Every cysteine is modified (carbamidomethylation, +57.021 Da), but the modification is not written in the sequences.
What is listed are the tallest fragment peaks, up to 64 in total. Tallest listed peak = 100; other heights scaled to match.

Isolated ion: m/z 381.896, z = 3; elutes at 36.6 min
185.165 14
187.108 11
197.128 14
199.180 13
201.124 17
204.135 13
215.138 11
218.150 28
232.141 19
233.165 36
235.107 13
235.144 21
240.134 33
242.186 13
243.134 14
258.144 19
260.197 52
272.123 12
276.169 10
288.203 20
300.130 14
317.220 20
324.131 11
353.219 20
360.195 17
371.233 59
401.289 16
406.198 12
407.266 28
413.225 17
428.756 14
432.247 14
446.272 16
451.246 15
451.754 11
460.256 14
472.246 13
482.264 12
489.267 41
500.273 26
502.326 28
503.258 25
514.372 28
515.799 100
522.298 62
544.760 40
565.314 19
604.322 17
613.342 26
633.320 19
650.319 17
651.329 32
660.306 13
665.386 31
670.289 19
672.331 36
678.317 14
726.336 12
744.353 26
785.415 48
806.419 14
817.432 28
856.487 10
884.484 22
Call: LKEEERVLK
Probability: 95%
Mods: none
Formula: C50H90N14O16
Share of listed intensity explained: 26%
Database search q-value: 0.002
Order not shown by the fragments: E5-R6, L8-K9
Peak identities:
ion	m/z
y2	260.197
y7^2	451.754
y8^2	515.799
b2	242.186
b3	371.233
b4	500.273
b6	785.415
b7	884.484
b3-H2O	353.219
b4-H2O	482.264
a7	856.487

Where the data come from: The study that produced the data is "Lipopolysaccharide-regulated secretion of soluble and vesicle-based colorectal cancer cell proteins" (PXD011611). This sample is of Homo sapiens origin. Six colorectal cancer cell lines were exposed to lipopolysaccharide or left untreated to mimic perioperative bacterial product exposure. Their secretomes were split into soluble and extracellular vesicle fractions and profiled by label-free proteomics. Sample details: health: colorectal cancer. Protein digestion was performed with trypsin. Fragment spectra were generated by HCD and measured on Q Exactive.